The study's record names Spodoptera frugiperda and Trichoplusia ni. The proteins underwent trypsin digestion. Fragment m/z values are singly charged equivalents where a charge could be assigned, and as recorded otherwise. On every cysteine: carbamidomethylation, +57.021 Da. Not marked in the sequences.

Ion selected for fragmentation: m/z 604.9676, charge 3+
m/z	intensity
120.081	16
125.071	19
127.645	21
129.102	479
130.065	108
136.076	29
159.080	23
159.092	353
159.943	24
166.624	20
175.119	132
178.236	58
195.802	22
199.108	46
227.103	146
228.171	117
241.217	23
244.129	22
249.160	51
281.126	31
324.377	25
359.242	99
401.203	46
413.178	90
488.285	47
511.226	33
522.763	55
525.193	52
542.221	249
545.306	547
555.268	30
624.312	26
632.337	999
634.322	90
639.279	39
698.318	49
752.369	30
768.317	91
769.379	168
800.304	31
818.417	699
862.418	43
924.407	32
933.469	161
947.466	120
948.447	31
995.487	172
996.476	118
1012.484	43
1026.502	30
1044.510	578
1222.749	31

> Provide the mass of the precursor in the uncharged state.
The value is 1811.881 Da, the product of (m/z − 1.00728) and 3.

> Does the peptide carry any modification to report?
None.

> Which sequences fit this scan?
VKPSNNEPEWSGEALR (99%)

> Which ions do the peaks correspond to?
632.337 = y6; 818.417 = y7; 1044.510 = y9; 545.306 = y5; 159.092 = W immonium; 542.221 = int. PSNNE; 995.487 = b9; 769.379 = b7; 227.103 = int. EP; 175.119 = y1; 947.466 = y8; 228.171 = b2; 359.242 = y3; 413.178 = int. PSNN; 522.763 = y9²⁺; 488.285 = y4; 199.108 = int. EP-CO; 401.203 = y7-NH3²⁺; 639.279 = int. PSNNEP; 1026.502 = y9-H2O; 752.369 = b7-NH3

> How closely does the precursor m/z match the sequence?
From the calculated m/z, 604.9674, an error of +0.4 ppm follows.

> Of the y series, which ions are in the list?
y1, y3, y4, y5, y6, y7, y8 and y9.